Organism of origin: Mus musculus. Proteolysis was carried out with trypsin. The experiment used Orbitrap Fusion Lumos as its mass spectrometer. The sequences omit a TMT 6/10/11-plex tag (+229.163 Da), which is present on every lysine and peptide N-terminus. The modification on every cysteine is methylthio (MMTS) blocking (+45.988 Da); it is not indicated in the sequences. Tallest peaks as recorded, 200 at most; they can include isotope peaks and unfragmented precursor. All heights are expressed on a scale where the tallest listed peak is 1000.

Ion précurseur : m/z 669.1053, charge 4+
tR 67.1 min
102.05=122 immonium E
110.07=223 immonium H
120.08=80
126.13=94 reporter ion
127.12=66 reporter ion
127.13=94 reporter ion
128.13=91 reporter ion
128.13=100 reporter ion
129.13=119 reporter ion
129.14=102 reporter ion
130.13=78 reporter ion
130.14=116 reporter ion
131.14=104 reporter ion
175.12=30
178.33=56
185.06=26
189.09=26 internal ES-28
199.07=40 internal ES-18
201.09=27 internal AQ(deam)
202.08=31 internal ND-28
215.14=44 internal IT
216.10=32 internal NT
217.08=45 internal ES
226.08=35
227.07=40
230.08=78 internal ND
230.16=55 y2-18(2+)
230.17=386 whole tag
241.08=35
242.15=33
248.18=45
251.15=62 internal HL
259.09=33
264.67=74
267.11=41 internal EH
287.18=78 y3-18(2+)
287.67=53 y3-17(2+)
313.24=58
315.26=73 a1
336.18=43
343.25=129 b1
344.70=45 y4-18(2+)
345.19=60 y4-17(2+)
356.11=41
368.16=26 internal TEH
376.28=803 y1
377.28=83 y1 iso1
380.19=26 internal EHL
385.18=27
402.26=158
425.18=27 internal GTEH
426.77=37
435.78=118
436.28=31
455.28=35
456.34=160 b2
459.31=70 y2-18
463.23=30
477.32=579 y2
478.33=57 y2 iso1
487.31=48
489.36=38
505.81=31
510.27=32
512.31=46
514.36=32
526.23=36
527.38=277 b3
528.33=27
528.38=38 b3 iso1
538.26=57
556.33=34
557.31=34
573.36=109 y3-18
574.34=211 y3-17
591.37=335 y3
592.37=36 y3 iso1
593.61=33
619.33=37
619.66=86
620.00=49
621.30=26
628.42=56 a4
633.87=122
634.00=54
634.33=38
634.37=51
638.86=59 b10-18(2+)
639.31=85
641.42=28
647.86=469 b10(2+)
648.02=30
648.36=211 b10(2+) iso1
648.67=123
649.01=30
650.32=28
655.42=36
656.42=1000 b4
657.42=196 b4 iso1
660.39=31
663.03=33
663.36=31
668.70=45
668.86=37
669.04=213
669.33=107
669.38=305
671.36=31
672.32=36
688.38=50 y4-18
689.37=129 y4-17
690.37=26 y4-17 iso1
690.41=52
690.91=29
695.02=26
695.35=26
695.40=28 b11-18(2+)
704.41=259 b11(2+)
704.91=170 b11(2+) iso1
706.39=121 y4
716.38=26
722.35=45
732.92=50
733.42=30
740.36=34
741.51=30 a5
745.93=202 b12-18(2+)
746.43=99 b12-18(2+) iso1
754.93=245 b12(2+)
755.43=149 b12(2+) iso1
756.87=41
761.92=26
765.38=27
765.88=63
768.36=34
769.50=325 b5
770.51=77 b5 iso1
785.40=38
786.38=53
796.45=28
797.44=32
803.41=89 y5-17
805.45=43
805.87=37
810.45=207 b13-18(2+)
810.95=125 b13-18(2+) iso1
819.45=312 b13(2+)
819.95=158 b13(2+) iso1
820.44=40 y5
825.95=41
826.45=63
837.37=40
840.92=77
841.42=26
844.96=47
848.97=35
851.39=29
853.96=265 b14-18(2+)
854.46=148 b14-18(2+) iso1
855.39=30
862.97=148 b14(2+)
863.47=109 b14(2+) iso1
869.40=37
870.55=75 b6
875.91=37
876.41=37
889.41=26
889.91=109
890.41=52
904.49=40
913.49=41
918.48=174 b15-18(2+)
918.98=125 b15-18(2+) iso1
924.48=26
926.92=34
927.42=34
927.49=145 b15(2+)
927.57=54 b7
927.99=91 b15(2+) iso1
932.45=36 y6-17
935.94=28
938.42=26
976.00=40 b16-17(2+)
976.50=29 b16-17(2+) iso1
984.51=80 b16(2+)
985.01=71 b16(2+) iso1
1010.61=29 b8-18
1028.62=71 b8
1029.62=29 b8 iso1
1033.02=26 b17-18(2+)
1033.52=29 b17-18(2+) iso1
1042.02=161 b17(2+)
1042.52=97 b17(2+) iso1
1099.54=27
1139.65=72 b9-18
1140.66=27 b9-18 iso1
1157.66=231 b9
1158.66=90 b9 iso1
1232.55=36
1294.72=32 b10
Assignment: ILAQ(deam)ITGTEHLTESENDNTK (very strong)
Mods: deamidation on Q4; Elemental formula: C108[13C]8H191N27[15N]2O42; Calculated mass: 2672.3910 Da; Error: +0.4 ppm; Share of listed intensity explained: 72%; Bond coverage: 19 of 19; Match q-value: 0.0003; Taxon: Mus musculus; Observed mass: 2672.392 Da; Order taken from the database: none